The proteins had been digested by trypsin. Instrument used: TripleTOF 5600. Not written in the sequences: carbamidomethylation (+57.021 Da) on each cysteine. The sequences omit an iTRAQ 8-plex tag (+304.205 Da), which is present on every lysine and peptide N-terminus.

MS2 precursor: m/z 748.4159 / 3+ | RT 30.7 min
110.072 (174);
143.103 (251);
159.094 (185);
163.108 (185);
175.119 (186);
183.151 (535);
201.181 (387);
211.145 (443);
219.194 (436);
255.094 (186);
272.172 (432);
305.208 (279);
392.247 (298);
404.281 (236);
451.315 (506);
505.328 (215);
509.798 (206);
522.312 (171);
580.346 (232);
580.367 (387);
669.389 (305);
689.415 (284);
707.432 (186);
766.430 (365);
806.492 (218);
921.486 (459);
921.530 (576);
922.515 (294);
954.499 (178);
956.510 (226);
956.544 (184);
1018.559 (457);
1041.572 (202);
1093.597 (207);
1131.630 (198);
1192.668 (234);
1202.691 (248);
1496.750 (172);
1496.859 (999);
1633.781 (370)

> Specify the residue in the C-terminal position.
Lysine (K).

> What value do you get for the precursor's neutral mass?
Taking the proton mass 1.00728 off the m/z and then multiplying by 3 gives 2242.226 Da.

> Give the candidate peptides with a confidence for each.
SITTVDPLASSTWEK
Chance of being right: 99%

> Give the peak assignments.
921.530: b6
451.315: y1
1018.559: b7
580.367: y2
766.430: y3
392.247: b1
689.415: b4-H2O
1202.691: b9
806.492: b5
505.328: b2
1041.572: y6
707.432: b4
159.094: immonium W

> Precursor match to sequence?
The error is -2.1 ppm relative to the theoretical m/z of 748.4175.

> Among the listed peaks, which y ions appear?
y1, y2, y3 and y6.